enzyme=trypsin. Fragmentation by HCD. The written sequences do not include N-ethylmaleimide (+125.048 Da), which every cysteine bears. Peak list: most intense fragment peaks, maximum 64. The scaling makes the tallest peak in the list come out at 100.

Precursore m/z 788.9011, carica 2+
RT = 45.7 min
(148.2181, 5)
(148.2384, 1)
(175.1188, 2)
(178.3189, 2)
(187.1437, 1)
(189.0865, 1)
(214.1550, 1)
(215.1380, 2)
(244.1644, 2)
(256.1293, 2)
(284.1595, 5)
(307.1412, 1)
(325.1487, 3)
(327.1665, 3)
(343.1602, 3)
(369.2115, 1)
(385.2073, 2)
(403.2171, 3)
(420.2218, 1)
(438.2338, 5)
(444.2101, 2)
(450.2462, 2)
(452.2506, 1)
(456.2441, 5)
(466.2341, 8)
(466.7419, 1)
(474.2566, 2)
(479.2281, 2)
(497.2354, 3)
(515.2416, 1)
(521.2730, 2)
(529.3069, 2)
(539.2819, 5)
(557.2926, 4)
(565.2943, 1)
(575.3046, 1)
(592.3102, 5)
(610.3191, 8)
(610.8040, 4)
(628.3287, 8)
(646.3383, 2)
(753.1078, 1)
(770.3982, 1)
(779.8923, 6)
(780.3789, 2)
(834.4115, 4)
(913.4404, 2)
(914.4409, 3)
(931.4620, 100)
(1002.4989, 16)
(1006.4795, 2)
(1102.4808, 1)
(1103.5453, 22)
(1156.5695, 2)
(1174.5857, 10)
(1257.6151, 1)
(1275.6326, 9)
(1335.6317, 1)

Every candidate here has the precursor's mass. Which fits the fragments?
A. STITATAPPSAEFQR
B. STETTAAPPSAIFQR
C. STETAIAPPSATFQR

Answer A: STITATAPPSAEFQR. Matched ions (b and y): 14 for A, 3 for B and 3 for C.

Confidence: 99%
Fragment assignments: y1 = 175.12; internal-TI-CO = 187.14; b2 = 189.09; internal-TI = 215.14; internal-PSA = 256.13; b3-H2O = 284.16; b4-H2O = 385.21; b4 = 403.22; y3 = 450.25; b5-H2O = 456.24; y8++ = 466.23; b5 = 474.26; b6-H2O = 557.29; b6 = 575.30; b7-H2O = 628.33; b7 = 646.34; prec-H2O++ = 779.89; y7 = 834.41; y8-NH3 = 914.44; y8 = 931.46; y9 = 1002.50; y10 = 1103.55; y11-H2O = 1156.57; y11 = 1174.59; y12-H2O = 1257.62; y12 = 1275.63